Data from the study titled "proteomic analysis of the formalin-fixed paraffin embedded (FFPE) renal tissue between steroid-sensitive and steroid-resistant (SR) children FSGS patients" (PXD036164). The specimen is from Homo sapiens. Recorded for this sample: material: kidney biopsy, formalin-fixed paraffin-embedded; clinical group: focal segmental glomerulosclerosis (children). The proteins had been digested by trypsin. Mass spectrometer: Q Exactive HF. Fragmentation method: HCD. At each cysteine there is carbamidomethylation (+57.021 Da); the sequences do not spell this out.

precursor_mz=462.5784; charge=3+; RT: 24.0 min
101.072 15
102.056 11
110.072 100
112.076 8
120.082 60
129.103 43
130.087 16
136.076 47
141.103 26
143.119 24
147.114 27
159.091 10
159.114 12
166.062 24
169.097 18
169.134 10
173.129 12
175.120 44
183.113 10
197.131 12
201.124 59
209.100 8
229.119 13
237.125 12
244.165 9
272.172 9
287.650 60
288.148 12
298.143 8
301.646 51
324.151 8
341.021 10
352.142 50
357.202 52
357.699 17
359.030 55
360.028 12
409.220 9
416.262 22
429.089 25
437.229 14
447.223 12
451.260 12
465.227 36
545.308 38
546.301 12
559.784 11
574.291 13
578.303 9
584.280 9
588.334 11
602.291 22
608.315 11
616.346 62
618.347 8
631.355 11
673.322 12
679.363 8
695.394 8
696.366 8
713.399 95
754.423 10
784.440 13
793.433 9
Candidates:
* [+27.9949]-HWLHAPAELQR | fairly high
Elemental formula: C63H92N20O16; Mass error: +9.6 ppm; Intensity explained: 53%; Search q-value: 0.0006; Protein match: N-acyl-aromatic-L-amino acid amidohydrolase (carboxylate-forming) (ACY3, Q96HD9)
Ion assignments:
mz,ion
101.072,Q immonium
102.056,E immonium
110.072,H immonium
141.103,internal-AP-CO
159.091,W immonium
166.062,b1
169.097,internal-AP
175.120,y1
298.143,internal-PAE
301.646,b4++
324.151,a2
352.142,b2
357.202,y6++
416.262,y3
437.229,a3
447.223,b3-H2O
465.227,b3
545.308,y4
574.291,a4
584.280,b4-H2O
602.291,b4
616.346,y5
673.322,b5
695.394,y6-H2O
696.366,y6-NH3
713.399,y6
784.440,y7